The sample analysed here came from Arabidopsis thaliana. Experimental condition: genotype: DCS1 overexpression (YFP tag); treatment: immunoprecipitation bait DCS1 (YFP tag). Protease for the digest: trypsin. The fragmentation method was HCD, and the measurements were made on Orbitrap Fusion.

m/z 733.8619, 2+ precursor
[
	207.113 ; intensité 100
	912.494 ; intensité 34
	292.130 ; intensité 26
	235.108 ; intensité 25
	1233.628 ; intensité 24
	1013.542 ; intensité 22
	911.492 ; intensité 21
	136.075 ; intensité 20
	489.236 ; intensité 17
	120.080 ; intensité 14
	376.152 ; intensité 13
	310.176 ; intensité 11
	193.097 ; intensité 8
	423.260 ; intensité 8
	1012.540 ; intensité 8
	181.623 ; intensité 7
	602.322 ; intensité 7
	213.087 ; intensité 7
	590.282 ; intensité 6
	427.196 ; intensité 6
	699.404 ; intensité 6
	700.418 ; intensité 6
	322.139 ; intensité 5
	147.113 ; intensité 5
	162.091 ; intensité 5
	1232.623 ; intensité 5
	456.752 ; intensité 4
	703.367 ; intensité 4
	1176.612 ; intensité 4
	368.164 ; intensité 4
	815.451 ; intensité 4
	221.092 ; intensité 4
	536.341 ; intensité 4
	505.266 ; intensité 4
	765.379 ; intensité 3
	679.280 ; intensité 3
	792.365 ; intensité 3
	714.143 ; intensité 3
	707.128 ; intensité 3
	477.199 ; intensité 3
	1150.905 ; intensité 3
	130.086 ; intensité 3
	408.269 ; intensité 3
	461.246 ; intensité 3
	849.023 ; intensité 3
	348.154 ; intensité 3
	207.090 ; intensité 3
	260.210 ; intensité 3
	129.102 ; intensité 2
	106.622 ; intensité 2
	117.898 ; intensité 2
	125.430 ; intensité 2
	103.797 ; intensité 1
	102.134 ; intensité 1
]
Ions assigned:
a_2 207.11
b_3 292.13
b_2 235.11
y_7 911.49
immonium Y 136.08
PDYL internal 489.24
immonium F 120.08
PDY internal 376.15
y_2 310.18
GY-28 internal 193.10
y_3 423.26
y_8 1012.54
PDYLI internal 602.32
PD internal 213.09
y_5 699.40
GYT internal 322.14
y_1 147.11
y_10 1232.62
GY internal 221.09
y_4 536.34
DYLI internal 505.27
PDYLIY internal 765.38
YTPD internal 477.20
y_1-17 130.09
y_1-18 129.10
Peptide call: SFGYTPDYLIYK, probability 0.99
Modifications: none | Chemical formula: C72H99N13O20 | Mass error: -2.5 ppm | Bond coverage: 9 of 11 | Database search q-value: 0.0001 | Species: Arabidopsis thaliana | Measured neutral mass: 1465.709 Da | Residues whose order the peaks leave open: S1-F2, P6-D7